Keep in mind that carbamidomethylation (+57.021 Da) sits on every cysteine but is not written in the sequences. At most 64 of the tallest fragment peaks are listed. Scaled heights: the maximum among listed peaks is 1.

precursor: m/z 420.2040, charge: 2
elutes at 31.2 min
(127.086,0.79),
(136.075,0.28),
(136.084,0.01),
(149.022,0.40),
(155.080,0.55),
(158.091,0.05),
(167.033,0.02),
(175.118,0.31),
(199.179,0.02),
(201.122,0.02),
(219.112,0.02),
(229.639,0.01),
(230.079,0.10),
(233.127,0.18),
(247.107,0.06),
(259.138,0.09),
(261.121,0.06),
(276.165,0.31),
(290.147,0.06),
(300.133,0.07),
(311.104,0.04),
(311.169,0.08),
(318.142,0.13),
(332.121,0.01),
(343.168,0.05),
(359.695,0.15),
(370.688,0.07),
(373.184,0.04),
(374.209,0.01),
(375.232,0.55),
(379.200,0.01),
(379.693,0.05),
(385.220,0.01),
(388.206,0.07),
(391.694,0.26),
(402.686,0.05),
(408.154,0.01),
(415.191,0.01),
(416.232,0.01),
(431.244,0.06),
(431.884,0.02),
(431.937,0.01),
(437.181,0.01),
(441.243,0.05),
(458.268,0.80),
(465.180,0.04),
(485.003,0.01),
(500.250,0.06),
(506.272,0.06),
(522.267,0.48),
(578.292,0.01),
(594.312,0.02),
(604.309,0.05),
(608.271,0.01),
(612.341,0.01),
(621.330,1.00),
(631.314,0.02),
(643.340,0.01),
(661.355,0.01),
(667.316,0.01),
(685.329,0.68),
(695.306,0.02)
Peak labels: 175.118 [y1 +R] | 276.165 [y2 +T] | 375.232 [y3 +V] | 522.267 [y4 +M(+15.99)] | 685.329 [y5 +Y] | 343.168 [y5^2] | 391.694 [y6^2 +P] | 155.080 [b2 +GP] | 318.142 [b3 +Y] | 465.180 [b4 +M(+15.99)] | 158.091 [y1-NH3] | 259.138 [y2-NH3] | 458.268 [y4-CH4SO] | 621.330 [y5-CH4SO] | 667.316 [y5-H2O] | 311.169 [y5-CH4SO^2] | 359.695 [y6-CH4SO^2] | 300.133 [b3-H2O] | 500.250 [b5-CH4SO] | 127.086 [a2] | 290.147 [a3] | 437.181 [a4] | 388.206 [parent-CH4SO^2] | 201.122 [VT internal] | 233.127 [PY-CO internal] | 261.121 [PY internal] | 311.104 [YM(+15.99) internal] | 408.154 [PYM(+15.99) internal] | 608.271 [PYM(+15.99)VT internal] | 136.075 [imm Y]
Match: GPYM(+15.99)VTR
Reliability: 99%
Mods: oxidation on M4; Formula: C36H58N10O11S; Mass error: -8.7 ppm; Protein: Protein FAM219B (FAM219B, Q5XKK7); Location: 57-63; Species: Homo sapiens; Measured neutral mass: 838.393 Da; Residues the ladder does not order: none

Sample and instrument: organism=Homo sapiens. Proteolysis was carried out with trypsin. For these spectra the fragmentation method was HCD.